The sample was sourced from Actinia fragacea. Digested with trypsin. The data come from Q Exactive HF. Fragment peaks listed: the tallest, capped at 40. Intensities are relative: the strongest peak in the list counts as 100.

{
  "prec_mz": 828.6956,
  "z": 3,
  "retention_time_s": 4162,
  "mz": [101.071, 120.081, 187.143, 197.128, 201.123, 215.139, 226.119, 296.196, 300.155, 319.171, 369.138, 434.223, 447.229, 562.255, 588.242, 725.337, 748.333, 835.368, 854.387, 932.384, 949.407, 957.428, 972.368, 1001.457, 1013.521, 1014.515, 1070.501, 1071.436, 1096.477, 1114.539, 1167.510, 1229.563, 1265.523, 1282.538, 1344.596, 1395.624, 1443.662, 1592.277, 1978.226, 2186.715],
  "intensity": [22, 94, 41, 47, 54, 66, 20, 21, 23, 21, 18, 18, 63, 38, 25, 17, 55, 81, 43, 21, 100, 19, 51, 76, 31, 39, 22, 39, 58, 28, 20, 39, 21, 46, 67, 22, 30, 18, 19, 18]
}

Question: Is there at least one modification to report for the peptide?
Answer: No, none.

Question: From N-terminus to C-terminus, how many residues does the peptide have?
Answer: The peptide has 22 residues.

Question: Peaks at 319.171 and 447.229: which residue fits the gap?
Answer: The gap is 128.058, which matches glutamine (Q), residue mass 128.059.

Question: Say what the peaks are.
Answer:
m/z 319.171: y3 +SGR
m/z 447.229: y4 +Q
m/z 562.255: y5 +D
m/z 748.333: y6 +W
m/z 835.368: y7 +S
m/z 949.407: y8 +N
m/z 1096.477: y9 +F
m/z 1167.510: y10 +A
m/z 1282.538: y11 +D
m/z 1395.624: y12 +L
m/z 588.242: b5
m/z 932.384: y8-17
m/z 972.368: b9-18
m/z 1071.436: b10-18
m/z 300.155: internal LDA
m/z 101.071: imm Q
m/z 120.081: imm F

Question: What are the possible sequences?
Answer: MAQEQEEGSVLDAFNSWDQSGR
ID confidence: firm

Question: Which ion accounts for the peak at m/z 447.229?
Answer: The signal at m/z 447.229 is annotated y4: the last 4 residues (QSGR), charge 1+.

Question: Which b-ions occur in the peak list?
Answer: b5.